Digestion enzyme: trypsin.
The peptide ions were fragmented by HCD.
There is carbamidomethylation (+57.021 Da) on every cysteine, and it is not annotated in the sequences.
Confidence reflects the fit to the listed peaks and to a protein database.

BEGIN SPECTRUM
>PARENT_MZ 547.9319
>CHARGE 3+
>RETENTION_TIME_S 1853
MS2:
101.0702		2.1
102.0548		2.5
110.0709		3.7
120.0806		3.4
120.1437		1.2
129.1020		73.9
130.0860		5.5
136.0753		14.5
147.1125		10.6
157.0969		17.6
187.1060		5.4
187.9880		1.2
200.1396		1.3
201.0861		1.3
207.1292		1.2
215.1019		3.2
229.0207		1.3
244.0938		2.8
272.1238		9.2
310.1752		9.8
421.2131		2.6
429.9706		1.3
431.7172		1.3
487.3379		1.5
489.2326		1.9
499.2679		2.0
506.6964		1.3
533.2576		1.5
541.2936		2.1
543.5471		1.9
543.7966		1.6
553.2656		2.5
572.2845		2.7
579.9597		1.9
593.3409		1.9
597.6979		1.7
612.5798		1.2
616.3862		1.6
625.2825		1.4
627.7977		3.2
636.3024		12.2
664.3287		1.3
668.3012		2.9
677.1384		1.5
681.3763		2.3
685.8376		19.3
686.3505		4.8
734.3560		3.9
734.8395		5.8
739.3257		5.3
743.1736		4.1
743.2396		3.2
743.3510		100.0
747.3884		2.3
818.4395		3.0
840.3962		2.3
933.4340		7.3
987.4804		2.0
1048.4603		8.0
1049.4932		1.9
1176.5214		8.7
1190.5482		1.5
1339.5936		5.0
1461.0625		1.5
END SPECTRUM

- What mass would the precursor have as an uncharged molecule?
  (m/z − 1.00728) × 3 = 1640.774 Da.

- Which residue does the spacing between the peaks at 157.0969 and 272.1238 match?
  Subtraction gives 115.0269, which matches the residue mass of aspartate (D) (115.0269).

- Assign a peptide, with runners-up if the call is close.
  GVDVQRFTADDQYK
P(correct): 99%

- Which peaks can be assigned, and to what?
  101.07 immonium Q, 120.08 immonium F, 129.10 a2+, 130.09 y1-NH3+, 136.08 immonium Y, 147.11 y1+, 157.10 b2+, 187.11 VD-CO internal, 215.10 VD internal, 244.09 DQ internal, 272.12 b3+, 310.18 y2+, 553.27 y4+, 636.30 y10++, 685.84 y11++, 734.84 y12-NH3++, 739.33 y6+, 743.35 y12++

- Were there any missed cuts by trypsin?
  Yes: after R6 (1 in all).

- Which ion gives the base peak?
  The m/z 743.3510 peak is y12++, meaning the last 12 residues (DVQRFTADDQYK), charge 2+.